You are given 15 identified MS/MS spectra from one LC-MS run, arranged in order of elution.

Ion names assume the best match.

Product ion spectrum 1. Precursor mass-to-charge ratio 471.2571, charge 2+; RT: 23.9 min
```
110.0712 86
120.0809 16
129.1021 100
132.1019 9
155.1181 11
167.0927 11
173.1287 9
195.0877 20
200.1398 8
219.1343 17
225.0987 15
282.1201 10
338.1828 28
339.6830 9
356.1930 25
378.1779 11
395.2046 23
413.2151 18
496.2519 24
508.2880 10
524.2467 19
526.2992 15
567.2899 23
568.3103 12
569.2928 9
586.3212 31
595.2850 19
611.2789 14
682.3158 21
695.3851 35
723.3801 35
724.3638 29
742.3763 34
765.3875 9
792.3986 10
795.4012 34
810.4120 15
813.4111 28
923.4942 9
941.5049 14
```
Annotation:
132.1019	y1 +L
219.1343	y2 +S
356.1930	y3 +H
413.2151	y4 +G
526.2992	y5 +L
742.3763	y7 +SE
813.4111	y8 +A
200.1398	b2 +KA
586.3212	b6
723.3801	b7 +H
810.4120	b8 +S
338.1828	y3-18
395.2046	y4-18
508.2880	y5-18
724.3638	y7-18
795.4012	y8-18
568.3103	b6-18
569.2928	b6-17
792.3986	b8-18
695.3851	a7
941.5049	prec
167.0927	internal GH-28
195.0877	internal GH
225.0987	internal HS
282.1201	internal GHS
110.0712	Imm-H
Best match: KASELGHSL
Estimated confidence: firm
Next best: nothing close

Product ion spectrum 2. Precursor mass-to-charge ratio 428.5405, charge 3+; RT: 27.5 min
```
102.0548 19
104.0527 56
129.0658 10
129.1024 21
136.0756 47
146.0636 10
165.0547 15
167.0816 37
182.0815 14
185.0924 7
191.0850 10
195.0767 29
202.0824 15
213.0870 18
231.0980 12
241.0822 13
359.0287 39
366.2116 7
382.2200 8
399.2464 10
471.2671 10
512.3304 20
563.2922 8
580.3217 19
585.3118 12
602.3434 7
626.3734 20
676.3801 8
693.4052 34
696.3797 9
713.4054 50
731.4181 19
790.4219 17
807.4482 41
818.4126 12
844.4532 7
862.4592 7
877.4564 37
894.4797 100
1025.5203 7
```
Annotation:
182.0815	y1 +Y
580.3217	y4 +RNK
693.4052	y5 +L
807.4482	y6 +N
894.4797	y7 +S
1025.5203	y8 +M
563.2922	y4-17
676.3801	y5-17
790.4219	y6-17
877.4564	y7-17
241.0822	b2-18
102.0548	a1
231.0980	a2
202.0824	internal SN
399.2464	internal RNK
471.2671	internal SNLR
512.3304	internal LRNK
104.0527	Imm-M
136.0756	Imm-Y
Best match: EEMSNLRNKY
Estimated confidence: firm
Next best: nothing close

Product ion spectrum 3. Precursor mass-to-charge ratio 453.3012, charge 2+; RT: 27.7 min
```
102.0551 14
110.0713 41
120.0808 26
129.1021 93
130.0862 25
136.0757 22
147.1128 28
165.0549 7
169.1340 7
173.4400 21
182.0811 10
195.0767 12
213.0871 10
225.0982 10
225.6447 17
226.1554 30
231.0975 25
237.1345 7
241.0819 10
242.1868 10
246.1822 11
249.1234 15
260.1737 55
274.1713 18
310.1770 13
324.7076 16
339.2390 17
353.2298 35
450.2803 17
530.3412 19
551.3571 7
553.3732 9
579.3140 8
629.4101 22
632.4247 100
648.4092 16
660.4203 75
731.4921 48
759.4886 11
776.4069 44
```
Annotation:
147.1128	y1 +K
246.1822	y2 +V
553.3732	y5 +PPI
353.2298	b3 +PVR
450.2803	b4 +P
225.6447	b4^2
274.1713	b5^2 +P
660.4203	b6 +I
759.4886	b7 +V
129.1021	y1-18
130.0862	y1-17
169.1340	a2
632.4247	a6
731.4921	a7
Best match: PVRPPIVK
Estimated confidence: firm
Next best: nothing close

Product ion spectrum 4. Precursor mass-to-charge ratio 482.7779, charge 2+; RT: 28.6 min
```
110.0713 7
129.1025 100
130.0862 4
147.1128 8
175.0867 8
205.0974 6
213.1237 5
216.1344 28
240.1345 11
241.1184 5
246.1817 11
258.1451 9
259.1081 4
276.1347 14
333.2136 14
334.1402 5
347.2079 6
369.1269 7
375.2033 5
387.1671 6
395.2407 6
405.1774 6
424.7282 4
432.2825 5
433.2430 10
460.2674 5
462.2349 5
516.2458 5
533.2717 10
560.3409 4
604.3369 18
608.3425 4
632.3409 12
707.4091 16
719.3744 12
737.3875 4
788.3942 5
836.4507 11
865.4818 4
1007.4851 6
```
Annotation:
246.1817	y2 +KV
333.2136	y3 +S
432.2825	y4 +V
560.3409	y6 +GA
707.4091	y7 +F
836.4507	y8 +E
258.1451	b2 +KE
462.2349	b4 +FG
533.2717	b5 +A
632.3409	b6 +V
719.3744	b7 +S
240.1345	b2-18
241.1184	b2-17
516.2458	b5-17
276.1347	internal FGA
334.1402	internal EFG
375.2033	internal FGAV
405.1774	internal EFGA
Best match: KEFGAVSKV
Estimated confidence: firm
Next best: nothing close

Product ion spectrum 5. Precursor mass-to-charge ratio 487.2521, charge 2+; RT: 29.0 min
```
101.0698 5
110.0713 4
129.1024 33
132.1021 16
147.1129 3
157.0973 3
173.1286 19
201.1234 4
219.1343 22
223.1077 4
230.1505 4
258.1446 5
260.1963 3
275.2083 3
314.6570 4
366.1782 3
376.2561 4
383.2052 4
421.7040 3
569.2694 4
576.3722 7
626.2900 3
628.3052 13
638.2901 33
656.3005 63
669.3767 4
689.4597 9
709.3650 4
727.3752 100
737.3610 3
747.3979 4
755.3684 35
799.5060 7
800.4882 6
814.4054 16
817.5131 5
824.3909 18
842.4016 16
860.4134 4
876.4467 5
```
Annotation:
132.1021	y1 +I
219.1343	y2 +S
747.3979	y7
876.4467	y8 +E
383.2052	b3 +PER
569.2694	b5 +EG
656.3005	b6 +S
755.3684	b7 +V
842.4016	b8 +S
421.7040	b8^2
201.1234	y2-18
366.1782	b3-17
638.2901	b6-18
737.3610	b7-18
824.3909	b8-18
628.3052	a6
727.3752	a7
814.4054	a8
Best match: PEREGSVSI
Estimated confidence: firm
Next best: nothing close

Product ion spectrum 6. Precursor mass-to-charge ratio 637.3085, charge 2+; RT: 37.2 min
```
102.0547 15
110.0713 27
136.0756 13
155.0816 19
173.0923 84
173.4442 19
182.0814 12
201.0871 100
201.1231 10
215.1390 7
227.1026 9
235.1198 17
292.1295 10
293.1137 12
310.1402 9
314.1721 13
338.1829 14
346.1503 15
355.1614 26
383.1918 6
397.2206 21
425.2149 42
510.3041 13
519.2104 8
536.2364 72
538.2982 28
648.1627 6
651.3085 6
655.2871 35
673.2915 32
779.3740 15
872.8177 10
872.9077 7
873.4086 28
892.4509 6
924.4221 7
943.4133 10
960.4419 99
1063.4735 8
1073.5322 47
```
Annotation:
182.0814	y1 +Y
310.1402	y2 +Q
536.2364	y4 +PE
673.2915	y5 +H
873.4086	y7 +TV
960.4419	y8 +S
1073.5322	y9 +I
201.0871	b2 +AE
314.1721	b3 +I
292.1295	y2-18
293.1137	y2-17
519.2104	y4-17
655.2871	y5-18
943.4133	y8-17
383.1918	b4-18
173.0923	a2
201.1231	internal IS
227.1026	internal PE
235.1198	internal HP
338.1829	internal TVH
355.1614	internal PEQ
425.2149	internal STVH
102.0547	Imm-E
110.0713	Imm-H
136.0756	Imm-Y
Best match: AEISTVHPEQY
Estimated confidence: firm
Next best: nothing close

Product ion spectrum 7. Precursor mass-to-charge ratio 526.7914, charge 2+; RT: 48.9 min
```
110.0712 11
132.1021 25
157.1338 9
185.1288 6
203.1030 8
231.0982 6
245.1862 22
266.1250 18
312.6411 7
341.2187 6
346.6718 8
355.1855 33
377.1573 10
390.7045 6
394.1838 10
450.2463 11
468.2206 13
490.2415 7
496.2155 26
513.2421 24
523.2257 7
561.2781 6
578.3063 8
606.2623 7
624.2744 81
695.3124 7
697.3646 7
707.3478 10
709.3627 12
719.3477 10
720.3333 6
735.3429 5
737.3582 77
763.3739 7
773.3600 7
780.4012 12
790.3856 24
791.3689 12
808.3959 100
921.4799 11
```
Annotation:
132.1021	y1 +I
245.1862	y2 +L
231.0982	b2 +TE
496.2155	b4 +QH
624.2744	b5 +Q
312.6411	b5^2
737.3582	b6 +L
808.3959	b7 +A
921.4799	b8 +L
606.2623	b5-18
719.3477	b6-18
720.3333	b6-17
790.3856	b7-18
791.3689	b7-17
203.1030	a2
468.2206	a4
709.3627	a6
780.4012	a7
157.1338	internal LA-28
185.1288	internal LA
266.1250	internal QH
394.1838	internal QHQ
450.2463	internal HQLA
523.2257	internal EQHQ
110.0712	Imm-H
Best match: TEQHQLALI
Estimated confidence: firm
Next best: nothing close

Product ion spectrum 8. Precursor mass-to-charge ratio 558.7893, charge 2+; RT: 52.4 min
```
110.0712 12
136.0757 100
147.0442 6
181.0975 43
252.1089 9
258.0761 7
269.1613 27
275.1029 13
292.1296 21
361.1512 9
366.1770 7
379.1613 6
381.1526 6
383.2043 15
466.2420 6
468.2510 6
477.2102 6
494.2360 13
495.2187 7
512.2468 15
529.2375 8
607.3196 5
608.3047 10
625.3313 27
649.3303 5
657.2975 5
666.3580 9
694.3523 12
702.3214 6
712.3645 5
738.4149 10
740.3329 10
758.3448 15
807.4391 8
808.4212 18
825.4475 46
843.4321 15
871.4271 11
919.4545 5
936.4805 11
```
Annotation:
269.1613	y2 +HL
383.2043	y3 +N
512.2468	y4 +E
625.3313	y5 +L
738.4149	y6 +I
825.4475	y7 +S
292.1296	b2 +YQ
379.1613	b3 +S
366.1770	y3-17
494.2360	y4-18
495.2187	y4-17
607.3196	y5-18
608.3047	y5-17
807.4391	y7-18
808.4212	y7-17
936.4805	y8-17
468.2510	y8-18^2
275.1029	b2-17
361.1512	b3-18
252.1089	internal NH
381.1526	internal ENH
110.0712	Imm-H
136.0757	Imm-Y
Best match: YQSILENHL
Estimated confidence: firm
Next best: nothing close
Further peaks fit a co-eluting peptide: REQDQTLLL (2+), giving b4 529.2375, b5 657.2975, b6 758.3448, b7 871.4271

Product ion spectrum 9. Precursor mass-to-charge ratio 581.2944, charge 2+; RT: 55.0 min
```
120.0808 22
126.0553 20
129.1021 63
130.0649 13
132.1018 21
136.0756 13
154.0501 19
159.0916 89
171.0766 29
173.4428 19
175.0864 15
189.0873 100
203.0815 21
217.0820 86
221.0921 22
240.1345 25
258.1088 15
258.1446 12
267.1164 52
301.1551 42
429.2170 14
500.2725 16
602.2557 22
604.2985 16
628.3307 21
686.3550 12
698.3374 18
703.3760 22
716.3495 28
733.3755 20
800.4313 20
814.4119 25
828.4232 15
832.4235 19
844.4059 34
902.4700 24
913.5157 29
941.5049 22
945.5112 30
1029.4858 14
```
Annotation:
132.1018	y1 +L
703.3760	y5
832.4235	y6 +E
945.5112	y7 +L
217.0820	b2 +SE
716.3495	b6
844.4059	b7 +Q
429.2170	y3-17
686.3550	y5-17
814.4119	y6-18
698.3374	b6-18
189.0873	a2
240.1345	internal EK-18
258.1088	internal EQ
258.1446	internal EK
500.2725	internal ELEK
159.0916	Imm-W
Best match: SELEKEQWL
Estimated confidence: firm
Next best: nothing close

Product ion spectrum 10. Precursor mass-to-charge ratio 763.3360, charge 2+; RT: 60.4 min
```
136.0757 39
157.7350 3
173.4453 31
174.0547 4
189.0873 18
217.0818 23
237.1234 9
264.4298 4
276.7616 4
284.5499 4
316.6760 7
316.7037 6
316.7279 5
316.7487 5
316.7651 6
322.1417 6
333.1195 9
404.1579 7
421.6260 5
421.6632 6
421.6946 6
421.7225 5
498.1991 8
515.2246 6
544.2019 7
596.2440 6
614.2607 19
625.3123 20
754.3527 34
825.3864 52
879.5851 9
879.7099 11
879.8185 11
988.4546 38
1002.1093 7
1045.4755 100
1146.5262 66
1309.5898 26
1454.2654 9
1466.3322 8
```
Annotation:
625.3123	y4
754.3527	y5 +E
825.3864	y6 +A
988.4546	y7 +Y
1045.4755	y8 +G
1146.5262	y9 +T
1309.5898	y10 +Y
217.0818	b2 +SE
189.0873	a2
322.1417	internal YTG
136.0757	Imm-Y
Best match: SEYTGYAETYRW
Estimated confidence: firm
Next best: nothing close

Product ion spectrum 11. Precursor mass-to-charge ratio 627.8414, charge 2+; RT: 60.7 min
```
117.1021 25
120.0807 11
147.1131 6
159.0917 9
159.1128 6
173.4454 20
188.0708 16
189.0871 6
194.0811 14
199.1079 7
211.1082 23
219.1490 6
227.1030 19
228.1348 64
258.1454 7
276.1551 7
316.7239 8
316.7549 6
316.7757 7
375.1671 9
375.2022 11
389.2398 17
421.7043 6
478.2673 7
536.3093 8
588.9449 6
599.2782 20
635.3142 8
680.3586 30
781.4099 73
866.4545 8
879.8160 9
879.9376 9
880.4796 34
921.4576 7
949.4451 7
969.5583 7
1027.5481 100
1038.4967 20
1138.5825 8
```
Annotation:
147.1131	y1 +K
276.1551	y2 +E
389.2398	y3 +I
536.3093	y4 +F
680.3586	y6 +GS
781.4099	y7 +T
880.4796	y8 +V
1027.5481	y9 +F
228.1348	b2 +VQ
375.2022	b3 +F
258.1454	y2-18
1138.5825	y10-17
211.1082	b2-17
120.0807	Imm-F
Best match: VQFVTGSFIEK
Estimated confidence: firm
Next best: nothing close

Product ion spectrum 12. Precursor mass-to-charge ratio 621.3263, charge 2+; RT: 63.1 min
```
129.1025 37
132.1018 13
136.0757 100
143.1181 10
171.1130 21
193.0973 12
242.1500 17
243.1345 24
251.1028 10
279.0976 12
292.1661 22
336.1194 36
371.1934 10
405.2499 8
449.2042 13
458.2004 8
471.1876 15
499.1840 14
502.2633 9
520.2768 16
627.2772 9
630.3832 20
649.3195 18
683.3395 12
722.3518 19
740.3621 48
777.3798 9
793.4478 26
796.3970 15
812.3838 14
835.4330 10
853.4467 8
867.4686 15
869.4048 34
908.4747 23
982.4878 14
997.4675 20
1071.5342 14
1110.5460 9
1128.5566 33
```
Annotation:
132.1018	y1 +I
630.3832	y5
793.4478	y6 +Y
908.4747	y7 +D
1071.5342	y8 +Y
1128.5566	y9 +G
171.1130	b2 +IG
449.2042	b4 +YD
740.3621	b6 +YK
853.4467	b7 +L
982.4878	b8 +E
1110.5460	b9 +Q
242.1500	y2-18
243.1345	y2-17
371.1934	y3-18
722.3518	b6-18
835.4330	b7-18
143.1181	a2
251.1028	internal YD-28
279.0976	internal YD
292.1661	internal YK
336.1194	internal GYD
405.2499	internal YKL
499.1840	internal GYDY
520.2768	internal DYKL
136.0757	Imm-Y
Best match: IGYDYKLEQI
Estimated confidence: firm
Next best: nothing close

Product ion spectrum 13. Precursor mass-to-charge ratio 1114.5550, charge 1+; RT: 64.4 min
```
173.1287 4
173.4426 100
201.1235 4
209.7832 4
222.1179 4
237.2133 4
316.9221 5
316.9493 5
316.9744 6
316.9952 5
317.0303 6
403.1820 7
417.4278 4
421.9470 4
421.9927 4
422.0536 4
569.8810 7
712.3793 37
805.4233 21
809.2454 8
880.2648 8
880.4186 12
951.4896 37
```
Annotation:
712.3793	y5
201.1235	b2 +SI
403.1820	b4 +SD
805.4233	b7 +VFR
173.1287	a2
Best match: SISDVFRQY
Estimated confidence: good
Next best: nothing close

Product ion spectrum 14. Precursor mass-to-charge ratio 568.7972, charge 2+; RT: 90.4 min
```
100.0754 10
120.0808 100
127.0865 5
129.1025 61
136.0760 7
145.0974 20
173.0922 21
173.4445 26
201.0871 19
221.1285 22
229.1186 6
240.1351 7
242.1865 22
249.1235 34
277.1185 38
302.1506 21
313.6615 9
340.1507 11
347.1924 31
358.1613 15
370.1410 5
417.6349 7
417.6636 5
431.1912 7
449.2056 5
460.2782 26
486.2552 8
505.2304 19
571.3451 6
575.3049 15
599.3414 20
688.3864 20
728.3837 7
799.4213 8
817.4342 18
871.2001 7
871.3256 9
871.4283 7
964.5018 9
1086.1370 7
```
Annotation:
347.1924	y3 +KEA
460.2782	y4 +L
575.3049	y5 +D
688.3864	y6 +I
817.4342	y7 +E
964.5018	y8 +F
173.0922	b2 +AT
449.2056	b4 +FE
201.0871	y2-18
799.4213	y7-18
302.1506	b3-18
431.1912	b4-18
145.0974	a2
221.1285	internal TF-28
229.1186	internal ID
242.1865	internal LK
249.1235	internal TF
277.1185	internal FE
340.1507	internal EID-18
358.1613	internal EID
486.2552	internal DLKE
505.2304	internal FEID
120.0808	Imm-F
Best match: ATFEIDLKEA
Estimated confidence: firm
Next best: nothing close

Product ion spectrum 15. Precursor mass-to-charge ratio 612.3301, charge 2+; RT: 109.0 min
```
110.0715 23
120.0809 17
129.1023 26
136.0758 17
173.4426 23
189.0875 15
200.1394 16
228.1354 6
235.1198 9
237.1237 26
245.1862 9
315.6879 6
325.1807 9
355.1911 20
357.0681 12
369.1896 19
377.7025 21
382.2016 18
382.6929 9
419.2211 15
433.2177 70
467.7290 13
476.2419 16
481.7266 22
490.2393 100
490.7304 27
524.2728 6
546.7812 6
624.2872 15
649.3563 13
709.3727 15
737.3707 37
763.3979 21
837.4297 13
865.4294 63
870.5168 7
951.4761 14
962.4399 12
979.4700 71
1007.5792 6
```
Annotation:
245.1862	y2 +LL
870.5168	y7
1007.5792	y8 +H
624.2872	b5
737.3707	b6 +L
369.1896	b6^2
865.4294	b7 +Q
433.2177	b7^2
979.4700	b8 +N
490.2393	b8^2
546.7812	b9^2 +L
962.4399	b8-17
481.7266	b8-17^2
189.0875	a2
709.3727	a6
837.4297	a7
951.4761	a8
200.1394	internal NL-28
228.1354	internal NL
110.0715	Imm-H
Best match: SEHRNLQNLL
Estimated confidence: firm
Next best: nothing close

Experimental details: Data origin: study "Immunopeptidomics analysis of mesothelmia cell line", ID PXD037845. The sample originates from Homo sapiens. The peptides under study were measured in the absence of a protease digestion step. The peptides were measured on Orbitrap Fusion.